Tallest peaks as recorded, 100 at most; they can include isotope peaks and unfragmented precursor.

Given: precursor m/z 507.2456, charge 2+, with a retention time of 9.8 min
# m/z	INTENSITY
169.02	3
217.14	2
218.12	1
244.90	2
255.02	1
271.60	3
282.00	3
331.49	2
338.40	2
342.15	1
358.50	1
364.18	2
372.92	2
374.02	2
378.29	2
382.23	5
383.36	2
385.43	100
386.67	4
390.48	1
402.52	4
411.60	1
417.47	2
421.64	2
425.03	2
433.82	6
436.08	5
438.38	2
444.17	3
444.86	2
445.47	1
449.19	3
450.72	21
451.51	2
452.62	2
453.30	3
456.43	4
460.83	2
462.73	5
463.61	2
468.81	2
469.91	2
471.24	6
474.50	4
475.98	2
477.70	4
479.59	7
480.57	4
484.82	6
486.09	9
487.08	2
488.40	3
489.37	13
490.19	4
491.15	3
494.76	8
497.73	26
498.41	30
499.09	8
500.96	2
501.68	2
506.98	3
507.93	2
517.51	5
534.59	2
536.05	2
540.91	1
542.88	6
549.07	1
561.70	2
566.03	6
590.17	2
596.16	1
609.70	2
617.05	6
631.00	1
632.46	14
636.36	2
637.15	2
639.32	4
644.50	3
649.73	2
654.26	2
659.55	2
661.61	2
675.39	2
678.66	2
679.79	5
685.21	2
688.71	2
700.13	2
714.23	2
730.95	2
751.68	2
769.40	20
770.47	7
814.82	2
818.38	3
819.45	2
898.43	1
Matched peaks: a(2) (217.14); b(3) (382.23); b(3) 13C (383.36); y(6)++ (385.43); y(3) (402.52); y(7)++ (450.72); p-H2O++ (498.41); y(5) (632.46); y(6) (769.40); y(6) 13C (770.47)
Assignment: IMHDDNIR
Estimated probability: 0.95
Other candidates: none found
PTMs: none | Formula: C41H68N14O14S | Theoretical neutral mass: 1012.4760 Da | Precursor mass error: +0.6 ppm | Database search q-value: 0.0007 | Species: Eubacterium maltosivorans | Neutral mass: 1012.477 Da

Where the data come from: This sample is of Eubacterium maltosivorans origin. Conditions of this sample: material: cells; time: late exponential phase. Protease: trypsin. For these measurements the instrument was LTQ Orbitrap and fragmentation was done by CID. Fragments were measured at unit resolution, so match them within 0.5 m/z.